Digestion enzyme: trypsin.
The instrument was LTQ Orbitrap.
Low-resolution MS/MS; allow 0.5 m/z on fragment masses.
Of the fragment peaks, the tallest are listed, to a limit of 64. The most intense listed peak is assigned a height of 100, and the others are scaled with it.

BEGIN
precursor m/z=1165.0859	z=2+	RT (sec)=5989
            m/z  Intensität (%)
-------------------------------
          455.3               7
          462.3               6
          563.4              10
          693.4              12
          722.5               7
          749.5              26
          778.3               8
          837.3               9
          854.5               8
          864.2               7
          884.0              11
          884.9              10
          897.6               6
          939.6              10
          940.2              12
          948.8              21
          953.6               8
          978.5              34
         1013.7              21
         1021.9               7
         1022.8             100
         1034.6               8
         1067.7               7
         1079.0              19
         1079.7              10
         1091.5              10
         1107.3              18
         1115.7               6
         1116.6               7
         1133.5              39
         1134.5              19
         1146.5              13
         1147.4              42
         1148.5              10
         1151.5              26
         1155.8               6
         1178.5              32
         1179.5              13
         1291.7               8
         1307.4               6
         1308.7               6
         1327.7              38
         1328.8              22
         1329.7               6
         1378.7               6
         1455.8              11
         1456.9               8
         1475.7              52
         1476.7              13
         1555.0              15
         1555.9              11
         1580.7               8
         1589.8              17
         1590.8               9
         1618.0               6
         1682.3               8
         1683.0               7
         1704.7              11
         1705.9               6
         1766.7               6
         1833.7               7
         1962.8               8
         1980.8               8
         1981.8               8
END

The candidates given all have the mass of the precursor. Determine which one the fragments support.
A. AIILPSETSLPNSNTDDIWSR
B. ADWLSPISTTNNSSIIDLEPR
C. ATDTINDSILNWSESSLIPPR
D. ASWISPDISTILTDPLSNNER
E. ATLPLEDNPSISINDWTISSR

E, which is ATLPLEDNPSISINDWTISSR.

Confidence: secure
Fragment matches: 1022.8 (y18(2+)), 1475.7 (y13), 1133.5 (b11-18), 978.5 (y8), 1178.5 (y10), 749.5 (y6), 1151.5 (b11), 1134.5 (b11-18 M+1), 1079.0 (y19(2+)), 1589.8 (y14), 1179.5 (y10 M+1), 1476.7 (y13 M+1), 1704.7 (y15), 563.4 (y5), 1091.5 (y9), 837.3 (b8-17), 1590.8 (y14 M+1), 1291.7 (y11), 854.5 (b8), 1981.8 (b18 M+1), 1980.8 (b18), 1580.7 (b15), 722.5 (b7-18), 1833.7 (y16), 1766.7 (b16), 1378.7 (y12), 1705.9 (y15 M+1), 462.3 (y4)